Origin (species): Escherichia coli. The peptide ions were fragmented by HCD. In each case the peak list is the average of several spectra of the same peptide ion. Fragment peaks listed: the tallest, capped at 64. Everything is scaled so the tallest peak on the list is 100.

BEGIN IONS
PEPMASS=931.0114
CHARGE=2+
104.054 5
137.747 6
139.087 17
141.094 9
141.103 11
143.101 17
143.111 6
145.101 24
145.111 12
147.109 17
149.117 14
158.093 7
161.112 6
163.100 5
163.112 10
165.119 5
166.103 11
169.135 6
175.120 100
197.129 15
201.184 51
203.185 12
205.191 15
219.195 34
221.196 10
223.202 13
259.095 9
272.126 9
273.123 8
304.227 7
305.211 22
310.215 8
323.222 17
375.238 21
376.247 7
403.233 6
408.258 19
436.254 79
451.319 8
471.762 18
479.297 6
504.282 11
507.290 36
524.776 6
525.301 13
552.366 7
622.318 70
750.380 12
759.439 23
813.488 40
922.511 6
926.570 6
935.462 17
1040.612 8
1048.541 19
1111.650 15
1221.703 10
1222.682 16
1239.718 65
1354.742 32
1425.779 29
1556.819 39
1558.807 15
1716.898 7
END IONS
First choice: (+304.21)-MAN(+0.98)QANIPVITLDR
Probability: 99%
Other possibilities: nothing close
Modifications: an iTRAQ 8-plex tag on the N-terminus and deamidation on N3 | Molecular formula: C73[13C]7H137N22[15N]O25S | Calculated monoisotopic mass: 1860.0082 Da | Intensity explained: 57% | Backbone bonds with an ion: 10 of 13
Annotation:
- imm M, 104.054
- y1-NH3, 158.093
- int PV-CO, 169.135
- y1, 175.120
- int PV, 197.129
- y2-NH3, 273.123
- intact tag, 305.211
- int IPV, 310.215
- y3, 403.233
- a1, 408.258
- b1, 436.254
- a2, 479.297
- y4, 504.282
- b2, 507.290
- b3, 622.318
- b4, 750.380
- y7, 813.488
- p-NH3 2+, 922.511
- y8, 926.570
- b6, 935.462
- y9, 1040.612
- b7, 1048.541
- y10, 1111.650
- y11-H2O, 1221.703
- y11-NH3, 1222.682
- y11, 1239.718
- y12, 1354.742
- y13, 1425.779